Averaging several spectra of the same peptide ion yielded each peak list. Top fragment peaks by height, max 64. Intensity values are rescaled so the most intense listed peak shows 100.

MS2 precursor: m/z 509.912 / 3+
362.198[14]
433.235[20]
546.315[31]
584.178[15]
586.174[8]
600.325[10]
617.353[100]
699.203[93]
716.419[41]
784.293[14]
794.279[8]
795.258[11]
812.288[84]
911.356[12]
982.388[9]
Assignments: y3+ (362.198); y4+ (433.235); y5+ (546.315); y6+ (617.353); y7+ (716.419); b5+ (584.178); b6+ (699.203); b7+ (812.288); b8+ (911.356); b9+ (982.388); y6-NH3+ (600.325); b7-H2O+ (794.279); b7-NH3+ (795.258); a7+ (784.293)
Proposed peptide: HC[+57.0215]GNDDLVALASQK
Probability correct: 99%
Mods: carbamidomethylation on C2; Elemental formula: C62H102N20O23S; Theoretical neutral mass: 1526.7147 Da; Cleavages seen: 7 of 13; Residues whose order the peaks leave open: H1-D5, S12-K14

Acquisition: The sample is from Zea mays. Fragmentation = CID.